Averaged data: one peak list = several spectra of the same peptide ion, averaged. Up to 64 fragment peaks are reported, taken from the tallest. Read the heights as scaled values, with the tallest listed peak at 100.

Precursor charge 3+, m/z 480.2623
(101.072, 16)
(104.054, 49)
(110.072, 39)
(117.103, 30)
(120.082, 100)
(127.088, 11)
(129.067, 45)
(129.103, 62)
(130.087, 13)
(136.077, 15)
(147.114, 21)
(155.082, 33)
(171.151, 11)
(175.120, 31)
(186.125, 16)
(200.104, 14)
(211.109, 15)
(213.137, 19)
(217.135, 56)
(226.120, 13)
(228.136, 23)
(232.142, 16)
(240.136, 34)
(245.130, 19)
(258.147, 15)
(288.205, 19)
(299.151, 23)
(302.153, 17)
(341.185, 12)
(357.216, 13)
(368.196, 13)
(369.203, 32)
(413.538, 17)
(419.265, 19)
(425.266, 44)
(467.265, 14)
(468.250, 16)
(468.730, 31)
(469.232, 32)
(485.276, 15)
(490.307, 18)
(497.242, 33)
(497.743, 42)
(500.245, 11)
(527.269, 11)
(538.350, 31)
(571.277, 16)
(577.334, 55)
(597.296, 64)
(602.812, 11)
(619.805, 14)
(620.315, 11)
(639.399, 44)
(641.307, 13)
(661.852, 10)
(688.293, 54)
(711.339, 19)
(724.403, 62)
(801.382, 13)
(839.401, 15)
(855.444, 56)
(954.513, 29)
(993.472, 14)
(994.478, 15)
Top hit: VQGTVVMFSASGKK
Match confidence: near certain
Molecular formula: C63H107N17O19S
Bond coverage: 7 of 13
Source protein: Putative uncharacterized protein YbcY (ybcY, P77460)
Position in protein: 181-194
Annotation: 147.114 (y1), 419.265 (y4), 577.334 (y6), 724.403 (y7), 855.444 (y8), 954.513 (y9), 228.136 (b2), 485.276 (b5), 129.103 (y1-H2O), 130.087 (y1-NH3), 661.852 (y13-NH3^2+), 211.109 (b2-NH3), 368.196 (b4-H2O), 467.265 (b5-H2O), 468.250 (b5-NH3), 240.136 (int(GTV-H2O)), 258.147 (int(GTV)), 357.216 (int(GTVV)), 101.072 (immonium Q), 104.054 (immonium M), 120.082 (immonium F)

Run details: Derived from Escherichia coli. The spectra were recorded with HCD fragmentation.